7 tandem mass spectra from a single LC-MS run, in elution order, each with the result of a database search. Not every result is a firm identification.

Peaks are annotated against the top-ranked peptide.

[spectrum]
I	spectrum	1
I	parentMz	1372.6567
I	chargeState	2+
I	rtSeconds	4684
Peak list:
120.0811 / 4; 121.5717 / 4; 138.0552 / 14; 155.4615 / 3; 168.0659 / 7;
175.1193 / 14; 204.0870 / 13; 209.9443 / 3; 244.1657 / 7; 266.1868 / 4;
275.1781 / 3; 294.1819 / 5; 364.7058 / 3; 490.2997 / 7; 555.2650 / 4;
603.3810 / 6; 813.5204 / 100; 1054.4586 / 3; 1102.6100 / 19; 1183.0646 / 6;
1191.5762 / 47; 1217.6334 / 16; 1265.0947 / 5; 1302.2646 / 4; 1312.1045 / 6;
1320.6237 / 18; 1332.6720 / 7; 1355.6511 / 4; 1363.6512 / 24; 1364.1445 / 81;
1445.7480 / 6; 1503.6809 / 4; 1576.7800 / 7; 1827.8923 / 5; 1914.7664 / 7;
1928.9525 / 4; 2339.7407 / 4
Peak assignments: 813.5204 y7, 1364.1445 p-NH3^2, 1191.5762 y21^2, 1363.6512 p-H2O^2, 1102.6100 y10, 1217.6334 y11, 175.1193 y1, 490.2997 y4, 1914.7664 b17-NH3, 1576.7800 y14, 1332.6720 y12, 1445.7480 y13, 603.3810 y5, 1183.0646 y21-NH3^2, 294.1819 PPV internal, 1265.0947 y22^2, 1827.8923 y16, 120.0811 F immonium, 1928.9525 y17
Ranked matches:
- QSFPPVC[+57.0215]THNMLDDSSDPILTTIR: almost certain, 99%
Mods: carbamidomethylation on C7
Mass error: +1.6 ppm
Bonds covered: 13 of 23

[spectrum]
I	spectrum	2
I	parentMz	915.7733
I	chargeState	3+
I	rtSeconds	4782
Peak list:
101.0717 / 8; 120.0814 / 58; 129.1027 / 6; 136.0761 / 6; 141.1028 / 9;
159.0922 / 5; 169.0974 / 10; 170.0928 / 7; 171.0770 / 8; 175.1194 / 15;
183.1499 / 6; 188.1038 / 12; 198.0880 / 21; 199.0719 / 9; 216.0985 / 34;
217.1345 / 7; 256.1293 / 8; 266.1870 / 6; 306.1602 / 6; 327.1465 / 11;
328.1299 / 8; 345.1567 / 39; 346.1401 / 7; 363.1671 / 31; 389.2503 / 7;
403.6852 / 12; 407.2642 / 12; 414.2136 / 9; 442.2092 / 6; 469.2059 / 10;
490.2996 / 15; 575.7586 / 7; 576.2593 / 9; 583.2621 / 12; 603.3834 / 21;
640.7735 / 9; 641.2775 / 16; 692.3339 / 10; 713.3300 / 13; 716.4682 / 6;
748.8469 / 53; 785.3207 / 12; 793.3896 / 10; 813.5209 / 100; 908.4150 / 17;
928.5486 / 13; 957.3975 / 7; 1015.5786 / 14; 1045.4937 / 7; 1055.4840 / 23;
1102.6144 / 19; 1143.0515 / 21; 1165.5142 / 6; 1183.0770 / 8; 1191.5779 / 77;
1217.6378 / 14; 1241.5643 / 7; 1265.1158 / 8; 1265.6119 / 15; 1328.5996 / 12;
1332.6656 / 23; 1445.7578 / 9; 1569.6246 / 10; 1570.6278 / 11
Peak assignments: 813.5209 y7, 1191.5779 y21^2, 120.0814 F immonium, 345.1567 b3-H2O, 216.0985 b2, 363.1671 b3, 1332.6656 y12, 1143.0515 y20^2, 603.3834 y5, 198.0880 b2-H2O, 1102.6144 y10, 641.2775 b11-H2O^2, 490.2996 y4, 175.1194 y1, 1265.6119 y22^2 M+1, 1217.6378 y11, 1015.5786 y9, 928.5486 y8, 407.2642 y7^2, 188.1038 a2, 1445.7578 y13, 199.0719 b2-NH3, 576.2593 b10-H2O^2 M+1, 1265.1158 y22^2, 101.0717 a1, 389.2503 y3, 575.7586 b10-H2O^2, 957.3975 b17-H2O^2, 346.1401 b3-NH3, 716.4682 y6, 442.2092 b4-H2O
Ranked matches:
- QSFPPVC[+57.0215]THNMLDDSSDPILTTIR selected as M+1: highly likely, 90%
Mods: carbamidomethylation on C7
Bonds covered: 15 of 23

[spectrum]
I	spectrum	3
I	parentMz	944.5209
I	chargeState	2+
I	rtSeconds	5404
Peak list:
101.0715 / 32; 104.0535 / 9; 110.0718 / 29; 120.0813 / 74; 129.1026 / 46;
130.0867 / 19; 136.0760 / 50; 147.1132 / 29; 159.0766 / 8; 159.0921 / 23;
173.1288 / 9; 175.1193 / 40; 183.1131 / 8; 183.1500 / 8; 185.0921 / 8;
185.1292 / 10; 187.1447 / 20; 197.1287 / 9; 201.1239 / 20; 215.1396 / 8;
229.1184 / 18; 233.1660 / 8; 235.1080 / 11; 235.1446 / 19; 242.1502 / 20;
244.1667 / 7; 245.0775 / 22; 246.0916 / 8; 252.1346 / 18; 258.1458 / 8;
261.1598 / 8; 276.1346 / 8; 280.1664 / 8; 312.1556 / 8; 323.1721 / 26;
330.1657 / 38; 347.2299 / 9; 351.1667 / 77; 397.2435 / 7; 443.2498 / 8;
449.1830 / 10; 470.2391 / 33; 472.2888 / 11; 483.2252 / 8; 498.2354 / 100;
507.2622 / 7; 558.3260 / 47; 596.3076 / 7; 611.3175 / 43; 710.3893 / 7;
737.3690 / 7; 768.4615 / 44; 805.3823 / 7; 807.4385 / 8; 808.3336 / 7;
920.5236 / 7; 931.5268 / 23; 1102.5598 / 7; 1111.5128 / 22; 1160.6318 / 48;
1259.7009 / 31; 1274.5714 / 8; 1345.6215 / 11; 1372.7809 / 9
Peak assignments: 498.2354 b5-H2O, 351.1667 b4-H2O, 120.0813 F immonium, 136.0760 Y immonium, 1160.6318 y10, 558.3260 y5, 129.1026 y1-H2O, 768.4615 y7, 611.3175 b6-H2O, 101.0715 Q immonium, 1259.7009 y11, 147.1132 y1, 931.5268 y8, 201.1239 VT internal, 130.0867 y1-NH3, 173.1288 VT-CO internal, 1372.7809 y12, 347.2299 y3, 233.1660 FI-CO internal, 261.1598 FI internal, 183.1131 VT-H2O internal, 1102.5598 b10-H2O, 710.3893 b7-H2O
Ranked matches:
- Q[+0.9840]PAAFIVTQYPLPNTVK: about even, 50%
- QPAAFIVTQYPLPNTVK selected as M+1: about even, 40%
A deamidated peptide is hard to tell from a heavier isotope of the unmodified one.

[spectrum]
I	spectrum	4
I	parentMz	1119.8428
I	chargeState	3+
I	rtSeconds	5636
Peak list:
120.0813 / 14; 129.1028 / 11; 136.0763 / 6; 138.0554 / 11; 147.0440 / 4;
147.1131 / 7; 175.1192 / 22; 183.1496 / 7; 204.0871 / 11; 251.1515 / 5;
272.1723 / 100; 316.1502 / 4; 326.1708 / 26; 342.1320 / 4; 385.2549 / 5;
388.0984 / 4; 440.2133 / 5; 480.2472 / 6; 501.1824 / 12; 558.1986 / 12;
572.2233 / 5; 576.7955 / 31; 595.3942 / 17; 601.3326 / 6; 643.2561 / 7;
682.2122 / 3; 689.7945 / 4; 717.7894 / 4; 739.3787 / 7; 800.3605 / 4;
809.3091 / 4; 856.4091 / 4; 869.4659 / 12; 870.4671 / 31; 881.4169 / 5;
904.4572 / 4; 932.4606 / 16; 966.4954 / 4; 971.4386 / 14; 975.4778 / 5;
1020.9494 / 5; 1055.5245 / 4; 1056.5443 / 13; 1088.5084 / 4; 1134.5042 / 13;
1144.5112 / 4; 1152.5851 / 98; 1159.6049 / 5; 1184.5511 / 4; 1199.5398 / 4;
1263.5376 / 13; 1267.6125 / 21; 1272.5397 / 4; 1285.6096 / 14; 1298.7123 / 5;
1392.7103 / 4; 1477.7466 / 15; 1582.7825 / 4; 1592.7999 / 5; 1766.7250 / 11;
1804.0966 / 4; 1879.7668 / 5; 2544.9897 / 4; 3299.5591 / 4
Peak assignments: 272.1723 y2, 1152.5851 y10, 870.4671 y7 M+1, 576.7955 y10^2, 326.1708 PLD internal, 175.1192 y1, 1267.6125 y11, 595.3942 y5, 1477.7466 y13, 120.0813 F immonium, 971.4386 b8, 1134.5042 b9, 1263.5376 b10, 869.4659 y7, 558.1986 PGEC[+57.0215]N internal, 739.3787 y13^2, 480.2472 PLDPG internal, 136.0763 Y immonium, 251.1515 b2, 1879.7668 b15, 440.2133 DINP internal, 385.2549 y3, 1055.5245 y9, 1184.5511 y20-H2O^2, 856.4091 b7
Ranked matches:
- HLWNGTFDYENC[+57.0215]DINPLDPGEC[+57.0215]NPLIPR selected as M+1: highly likely, 90%
Mods: carbamidomethylation on C12 and carbamidomethylation on C22
Bonds covered: 14 of 27

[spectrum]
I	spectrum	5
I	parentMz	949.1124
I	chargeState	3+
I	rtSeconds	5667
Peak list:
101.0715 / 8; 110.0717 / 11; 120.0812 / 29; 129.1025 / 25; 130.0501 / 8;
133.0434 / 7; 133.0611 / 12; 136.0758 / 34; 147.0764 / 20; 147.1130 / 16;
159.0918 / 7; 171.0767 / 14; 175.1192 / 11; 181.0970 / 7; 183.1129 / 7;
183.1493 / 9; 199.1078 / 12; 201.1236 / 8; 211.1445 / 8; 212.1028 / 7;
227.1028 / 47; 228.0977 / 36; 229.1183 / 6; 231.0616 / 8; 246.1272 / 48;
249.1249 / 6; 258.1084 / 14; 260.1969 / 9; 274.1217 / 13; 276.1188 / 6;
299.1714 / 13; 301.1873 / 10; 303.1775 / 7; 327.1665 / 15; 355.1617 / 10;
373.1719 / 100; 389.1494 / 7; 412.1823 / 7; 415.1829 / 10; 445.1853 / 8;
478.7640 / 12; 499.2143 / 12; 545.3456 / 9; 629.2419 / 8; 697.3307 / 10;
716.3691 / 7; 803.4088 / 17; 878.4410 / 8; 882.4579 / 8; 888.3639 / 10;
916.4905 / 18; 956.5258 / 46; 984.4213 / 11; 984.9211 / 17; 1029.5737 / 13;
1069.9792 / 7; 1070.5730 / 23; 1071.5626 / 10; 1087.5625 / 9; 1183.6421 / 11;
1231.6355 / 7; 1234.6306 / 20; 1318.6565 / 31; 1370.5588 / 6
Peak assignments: 246.1272 a2, 956.5258 y8, 136.0758 Y immonium, 129.1025 y1-H2O, 1070.5730 y9, 984.9211 b16-NH3^2, 147.1130 y1, 274.1217 b2, 478.7640 y8^2, 984.4213 b16-H2O^2, 1183.6421 y10, 697.3307 PNAEWV internal, 545.3456 y4, 260.1969 y2, 629.2419 b10^2, 101.0715 Q immonium, 389.1494 b3, 133.0434 a1, 159.0918 W immonium, 412.1823 PNAE internal, 1370.5588 b11
Ranked matches:
- C[+57.0215]LDDDTYMKDLYQLNPNAEWVIK selected as M+1: highly likely, 85%
Mods: carbamidomethylation on C1
Bonds covered: 10 of 22

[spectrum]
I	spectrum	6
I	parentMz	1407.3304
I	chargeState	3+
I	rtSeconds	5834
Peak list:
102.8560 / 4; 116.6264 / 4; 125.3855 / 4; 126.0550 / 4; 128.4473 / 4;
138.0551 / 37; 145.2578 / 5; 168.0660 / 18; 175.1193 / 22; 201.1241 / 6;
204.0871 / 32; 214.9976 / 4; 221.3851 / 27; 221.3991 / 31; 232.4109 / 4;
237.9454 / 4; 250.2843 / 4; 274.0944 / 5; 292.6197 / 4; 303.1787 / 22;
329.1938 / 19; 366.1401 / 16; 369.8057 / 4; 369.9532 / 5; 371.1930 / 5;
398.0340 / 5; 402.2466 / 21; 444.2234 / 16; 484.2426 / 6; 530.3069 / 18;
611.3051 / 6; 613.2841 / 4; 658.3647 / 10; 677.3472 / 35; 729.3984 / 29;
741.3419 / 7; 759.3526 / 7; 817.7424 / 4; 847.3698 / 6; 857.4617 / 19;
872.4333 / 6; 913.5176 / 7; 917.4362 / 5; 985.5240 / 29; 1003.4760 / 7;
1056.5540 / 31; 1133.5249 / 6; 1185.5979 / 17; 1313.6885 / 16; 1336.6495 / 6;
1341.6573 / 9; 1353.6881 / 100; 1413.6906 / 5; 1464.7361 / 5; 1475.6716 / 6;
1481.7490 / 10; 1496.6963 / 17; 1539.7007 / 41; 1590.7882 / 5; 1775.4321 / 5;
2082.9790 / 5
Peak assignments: 1353.6881 y12, 677.3472 y12^2, 1056.5540 y9, 729.3984 y6, 985.5240 y8, 303.1787 y2, 175.1193 y1, 402.2466 y3, 857.4617 y7, 530.3069 y4, 1185.5979 y10, 1481.7490 y13, 658.3647 y5, 741.3419 b7-H2O, 1003.4760 b9, 759.3526 b7, 1336.6495 y12-NH3, 484.2426 b5-H2O, 1475.6716 b14, 201.1241 b2, 872.4333 b8, 1464.7361 y13-NH3, 371.1930 QEL internal, 613.2841 b6-NH3
Ranked matches:
- SLDSVQELMESGQAVGGMVTTTTDWNQPAEAQQAQQVQR selected as M+1: highly likely, 90%
Mods: none
Bonds covered: 17 of 38

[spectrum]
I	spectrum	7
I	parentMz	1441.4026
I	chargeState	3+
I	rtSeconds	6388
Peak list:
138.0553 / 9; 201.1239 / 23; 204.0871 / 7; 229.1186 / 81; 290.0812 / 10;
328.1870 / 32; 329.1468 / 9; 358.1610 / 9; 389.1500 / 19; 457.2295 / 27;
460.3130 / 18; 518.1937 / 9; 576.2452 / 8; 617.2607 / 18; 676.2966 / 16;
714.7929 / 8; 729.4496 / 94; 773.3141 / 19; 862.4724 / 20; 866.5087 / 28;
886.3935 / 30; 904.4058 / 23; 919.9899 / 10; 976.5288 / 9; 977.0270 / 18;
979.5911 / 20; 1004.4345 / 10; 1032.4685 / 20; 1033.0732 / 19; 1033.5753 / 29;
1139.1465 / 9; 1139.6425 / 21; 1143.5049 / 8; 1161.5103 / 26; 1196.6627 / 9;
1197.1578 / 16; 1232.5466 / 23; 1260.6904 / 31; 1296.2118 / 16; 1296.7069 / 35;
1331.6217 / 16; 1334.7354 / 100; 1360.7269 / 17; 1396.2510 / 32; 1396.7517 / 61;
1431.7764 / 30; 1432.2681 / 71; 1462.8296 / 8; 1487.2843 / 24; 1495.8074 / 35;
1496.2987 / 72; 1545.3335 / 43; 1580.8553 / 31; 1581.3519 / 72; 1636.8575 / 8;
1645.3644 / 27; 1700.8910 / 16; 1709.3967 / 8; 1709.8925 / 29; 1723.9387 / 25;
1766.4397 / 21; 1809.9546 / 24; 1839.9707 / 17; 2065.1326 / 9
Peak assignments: 1334.7354 y12, 729.4496 y7, 229.1186 b2, 1496.2987 y28^2 M+1, 1581.3519 y30^2 M+1, 1432.2681 y27^2 M+1, 1396.7517 y26^2 M+1, 1545.3335 y29^2, 1495.8074 y28^2, 1296.7069 y24^2 M+1, 328.1870 b3, 1396.2510 y26^2, 1260.6904 y23^2, 1580.8553 y30^2, 1431.7764 y27^2, 886.3935 b8-H2O, 1033.5753 y18^2 M+1, 1709.8925 y32^2 M+1, 866.5087 y8, 457.2295 b4, 1645.3644 y31^2, 1161.5103 b10, 1723.9387 y15, 1487.2843 y28-NH3^2, 201.1239 a2, 1232.5466 b11, 904.4058 b8, 1139.6425 y20^2 M+1, 1032.4685 b9, 862.4724 y15^2, 979.5911 y9, 773.3141 b7-H2O, 389.1500 VEC[+57.0215] internal, 1033.0732 y18^2, 460.3130 y4, 977.0270 y17^2 M+1, 617.2607 b5, 1360.7269 y25^2, 1331.6217 b12, 1197.1578 y21^2 M+1, 1700.8910 y32-NH3^2, 1296.2118 y24^2, 919.9899 y16^2, 290.0812 EC[+57.0215] internal, 976.5288 y17^2, 1139.1465 y20^2, 329.1468 QEA internal, 358.1610 EVE internal, 2065.1326 y18, 518.1937 EVEC[+57.0215] internal, 1196.6627 y21^2, 1636.8575 y31-NH3^2, 1462.8296 y13, 1143.5049 b10-H2O, 1709.3967 y32^2
Ranked matches:
- VEVEC[+57.0215]SSLQEAVQAAEAGADLVLLDNFKPEELHPTATVLK selected as M+1: highly likely, 90%
Mods: carbamidomethylation on C5
Bonds covered: 26 of 39

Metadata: This sample is of Homo sapiens origin. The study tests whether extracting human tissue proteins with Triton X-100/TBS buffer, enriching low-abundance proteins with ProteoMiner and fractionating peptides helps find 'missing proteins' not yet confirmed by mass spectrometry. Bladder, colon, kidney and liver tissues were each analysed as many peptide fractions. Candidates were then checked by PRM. Sample conditions: material: kidney tissue; method: LC-MS/MS, Q Exactive HF. The sample was digested using trypsin. Fragmentation mode: HCD.